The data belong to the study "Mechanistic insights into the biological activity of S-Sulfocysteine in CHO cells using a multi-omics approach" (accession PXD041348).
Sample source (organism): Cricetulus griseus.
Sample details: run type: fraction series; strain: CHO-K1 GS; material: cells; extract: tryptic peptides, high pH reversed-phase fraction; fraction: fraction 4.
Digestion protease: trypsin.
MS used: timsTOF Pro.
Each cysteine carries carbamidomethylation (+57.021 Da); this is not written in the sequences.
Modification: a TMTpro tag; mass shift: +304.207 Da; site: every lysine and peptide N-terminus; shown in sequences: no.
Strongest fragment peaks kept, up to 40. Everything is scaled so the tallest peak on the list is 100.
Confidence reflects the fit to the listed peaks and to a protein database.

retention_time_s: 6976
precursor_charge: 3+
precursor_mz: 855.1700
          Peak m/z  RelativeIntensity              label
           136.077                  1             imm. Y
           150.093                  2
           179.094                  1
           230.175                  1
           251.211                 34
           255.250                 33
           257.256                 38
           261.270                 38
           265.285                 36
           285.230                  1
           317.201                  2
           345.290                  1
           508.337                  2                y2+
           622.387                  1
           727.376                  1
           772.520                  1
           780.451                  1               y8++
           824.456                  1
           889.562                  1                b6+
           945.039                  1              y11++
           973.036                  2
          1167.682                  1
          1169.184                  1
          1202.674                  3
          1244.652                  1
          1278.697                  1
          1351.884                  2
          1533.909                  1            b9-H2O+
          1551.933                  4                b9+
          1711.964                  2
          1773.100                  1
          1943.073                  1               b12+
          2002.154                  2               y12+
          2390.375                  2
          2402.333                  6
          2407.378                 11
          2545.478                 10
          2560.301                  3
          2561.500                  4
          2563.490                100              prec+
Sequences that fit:
  SGILTLDKDYNNIGK (confidence 90%)
Formula: C96[13C]21H194N22[15N]6O34 | Monoisotopic mass: 2562.4839 Da | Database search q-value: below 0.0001 | Measured neutral mass: 2562.488 Da | Stretches of unproven order: S1-I3, T5-L6, K8-D9, Y10-N12, G14-K15